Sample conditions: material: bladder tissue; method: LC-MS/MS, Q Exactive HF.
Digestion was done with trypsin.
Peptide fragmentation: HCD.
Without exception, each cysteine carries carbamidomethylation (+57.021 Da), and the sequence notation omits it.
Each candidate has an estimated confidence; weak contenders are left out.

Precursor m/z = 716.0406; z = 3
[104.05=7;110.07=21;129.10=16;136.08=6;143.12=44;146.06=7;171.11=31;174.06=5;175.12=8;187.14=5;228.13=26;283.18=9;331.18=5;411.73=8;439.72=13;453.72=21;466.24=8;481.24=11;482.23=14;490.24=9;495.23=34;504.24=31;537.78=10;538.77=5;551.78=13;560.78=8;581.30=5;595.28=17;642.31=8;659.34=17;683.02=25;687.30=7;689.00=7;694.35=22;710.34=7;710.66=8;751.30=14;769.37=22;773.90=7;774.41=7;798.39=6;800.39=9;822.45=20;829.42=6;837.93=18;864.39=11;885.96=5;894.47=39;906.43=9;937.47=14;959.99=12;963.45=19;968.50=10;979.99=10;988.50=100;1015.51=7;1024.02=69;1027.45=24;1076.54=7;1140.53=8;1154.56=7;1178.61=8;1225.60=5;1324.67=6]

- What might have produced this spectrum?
  - VAGMLQRPDQLDKVEQYR, probability 99%

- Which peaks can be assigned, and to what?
  104.05 -> M immonium, 136.08 -> Y immonium, 143.12 -> a2, 171.11 -> b2, 175.12 -> y1, 228.13 -> b3, 411.73 -> y6++, 466.24 -> y3, 581.30 -> y9-NH3++, 595.28 -> y4, 659.34 -> y16+++, 683.02 -> y17+++, 694.35 -> y5, 773.90 -> y12++, 774.41 -> y12++ iso1, 822.45 -> y6, 829.42 -> y13-NH3++, 837.93 -> y13++, 885.96 -> y14-NH3++, 894.47 -> y14++, 937.47 -> y7, 959.99 -> y15++, 968.50 -> b9, 979.99 -> y16-NH3++, 988.50 -> y16++, 1015.51 -> y17-NH3++, 1024.02 -> y17++, 1178.61 -> y9, 1324.67 -> b12